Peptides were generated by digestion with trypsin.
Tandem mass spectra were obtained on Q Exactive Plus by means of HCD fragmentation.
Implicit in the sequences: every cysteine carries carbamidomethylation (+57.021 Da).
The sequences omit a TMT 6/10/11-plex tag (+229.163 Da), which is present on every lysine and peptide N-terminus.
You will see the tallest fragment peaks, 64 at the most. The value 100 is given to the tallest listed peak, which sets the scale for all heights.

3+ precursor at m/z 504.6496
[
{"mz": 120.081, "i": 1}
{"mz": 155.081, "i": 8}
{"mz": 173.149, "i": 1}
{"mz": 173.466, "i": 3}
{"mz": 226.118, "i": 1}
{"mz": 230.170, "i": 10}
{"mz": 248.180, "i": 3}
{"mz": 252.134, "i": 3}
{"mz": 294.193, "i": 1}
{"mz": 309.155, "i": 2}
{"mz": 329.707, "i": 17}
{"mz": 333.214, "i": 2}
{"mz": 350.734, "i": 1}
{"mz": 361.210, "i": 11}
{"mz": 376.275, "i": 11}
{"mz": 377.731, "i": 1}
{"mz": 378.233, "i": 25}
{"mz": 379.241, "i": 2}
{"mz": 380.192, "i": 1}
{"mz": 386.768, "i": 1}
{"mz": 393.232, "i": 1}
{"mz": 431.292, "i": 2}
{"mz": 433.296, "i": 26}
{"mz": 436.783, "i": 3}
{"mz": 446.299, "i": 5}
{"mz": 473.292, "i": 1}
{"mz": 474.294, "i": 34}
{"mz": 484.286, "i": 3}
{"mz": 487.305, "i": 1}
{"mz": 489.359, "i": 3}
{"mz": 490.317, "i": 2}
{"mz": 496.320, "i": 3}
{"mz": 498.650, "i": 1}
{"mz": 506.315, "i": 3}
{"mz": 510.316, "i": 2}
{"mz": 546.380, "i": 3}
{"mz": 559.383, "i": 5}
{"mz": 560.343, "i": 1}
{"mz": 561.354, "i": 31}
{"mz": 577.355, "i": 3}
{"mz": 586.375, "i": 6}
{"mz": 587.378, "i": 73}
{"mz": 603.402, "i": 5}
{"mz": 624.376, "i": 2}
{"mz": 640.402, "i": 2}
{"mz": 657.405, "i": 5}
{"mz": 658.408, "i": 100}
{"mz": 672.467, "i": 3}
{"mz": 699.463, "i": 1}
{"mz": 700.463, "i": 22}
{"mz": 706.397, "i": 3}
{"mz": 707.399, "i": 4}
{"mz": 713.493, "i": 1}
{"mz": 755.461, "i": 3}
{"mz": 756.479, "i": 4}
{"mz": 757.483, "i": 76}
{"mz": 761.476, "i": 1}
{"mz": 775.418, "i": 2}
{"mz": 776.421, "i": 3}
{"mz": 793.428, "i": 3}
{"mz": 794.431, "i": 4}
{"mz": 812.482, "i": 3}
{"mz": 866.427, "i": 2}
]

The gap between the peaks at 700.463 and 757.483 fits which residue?
Measured gap 57.020 versus residue mass 57.021: a match to glycine (G).

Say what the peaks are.
155.08: internal GP
226.12: internal PGA
230.17: tag ion
252.13: internal GPP
309.16: internal GPPG
329.71: y5++
333.21: a1
361.21: b1
376.28: y1
378.23: y6++
380.19: internal PPGAG
433.30: y2
446.30: a2
474.29: b2
487.31: y3-NH3
498.65: precursor-H2O+++
559.38: a3
561.35: y4
587.38: b3
658.41: y5
672.47: a4
700.46: b4
755.46: y6
757.48: b5
812.48: y7

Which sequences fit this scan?
MILIGPPGAGK
Conf.: firm
Probable co-eluting peptide: YLAESLNLK, charge 3, m/z 503.64; its peaks: y2 489.36, b2 506.32, b3 577.36, y3 603.40, b4 706.40, b5 793.43